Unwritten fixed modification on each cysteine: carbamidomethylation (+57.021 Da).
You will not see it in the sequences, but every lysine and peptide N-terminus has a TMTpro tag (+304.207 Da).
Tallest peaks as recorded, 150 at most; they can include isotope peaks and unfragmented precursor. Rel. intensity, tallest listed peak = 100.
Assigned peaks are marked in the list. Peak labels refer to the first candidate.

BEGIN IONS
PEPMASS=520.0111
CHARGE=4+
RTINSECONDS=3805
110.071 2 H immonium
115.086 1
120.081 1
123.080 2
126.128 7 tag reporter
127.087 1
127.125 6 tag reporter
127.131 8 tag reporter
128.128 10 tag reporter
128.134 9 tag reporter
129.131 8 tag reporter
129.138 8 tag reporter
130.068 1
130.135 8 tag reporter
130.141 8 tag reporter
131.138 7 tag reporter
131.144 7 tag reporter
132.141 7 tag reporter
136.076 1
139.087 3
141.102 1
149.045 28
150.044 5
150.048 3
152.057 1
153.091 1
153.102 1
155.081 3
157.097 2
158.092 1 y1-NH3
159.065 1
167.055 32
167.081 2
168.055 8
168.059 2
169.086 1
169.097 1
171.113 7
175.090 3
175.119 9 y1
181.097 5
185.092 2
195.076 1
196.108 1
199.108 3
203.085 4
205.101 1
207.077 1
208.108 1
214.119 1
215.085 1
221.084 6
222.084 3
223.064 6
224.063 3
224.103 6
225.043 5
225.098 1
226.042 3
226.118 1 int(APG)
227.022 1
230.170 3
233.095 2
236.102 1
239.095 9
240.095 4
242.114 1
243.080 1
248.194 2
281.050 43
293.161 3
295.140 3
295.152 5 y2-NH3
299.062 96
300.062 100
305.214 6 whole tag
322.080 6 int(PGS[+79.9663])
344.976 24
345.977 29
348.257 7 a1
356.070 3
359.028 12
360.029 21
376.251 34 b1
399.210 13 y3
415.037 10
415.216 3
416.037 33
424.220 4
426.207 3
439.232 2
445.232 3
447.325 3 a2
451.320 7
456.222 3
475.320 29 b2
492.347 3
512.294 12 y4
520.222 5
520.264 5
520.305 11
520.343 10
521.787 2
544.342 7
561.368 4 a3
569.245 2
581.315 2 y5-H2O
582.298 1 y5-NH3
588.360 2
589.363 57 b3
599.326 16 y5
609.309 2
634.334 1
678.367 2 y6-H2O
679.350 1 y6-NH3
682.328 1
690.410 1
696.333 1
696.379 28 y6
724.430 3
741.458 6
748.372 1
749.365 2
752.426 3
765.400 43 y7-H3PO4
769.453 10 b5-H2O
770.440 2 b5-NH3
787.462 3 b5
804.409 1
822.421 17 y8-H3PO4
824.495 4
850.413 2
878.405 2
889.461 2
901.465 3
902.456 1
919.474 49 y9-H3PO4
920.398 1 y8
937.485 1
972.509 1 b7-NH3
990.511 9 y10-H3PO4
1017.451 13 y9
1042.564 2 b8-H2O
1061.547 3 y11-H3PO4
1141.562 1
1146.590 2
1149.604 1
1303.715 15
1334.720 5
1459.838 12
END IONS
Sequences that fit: {"AVNPTMAAPGS[+79.9663]PSLSHR": 0.99}
PTMs: phosphorylation on S11; Matched intensity: 40%; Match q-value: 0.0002; Protein: Tensin-1 (Tns1, E9Q0S6); Residues: 1353-1369; Precursor neutral mass: 2076.015 Da

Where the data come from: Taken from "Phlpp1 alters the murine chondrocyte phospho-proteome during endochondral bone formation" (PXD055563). In terms of species, the sample is from Mus musculus. Peptides were produced with trypsin as the protease. The experiment used Orbitrap Fusion Lumos as its mass spectrometer.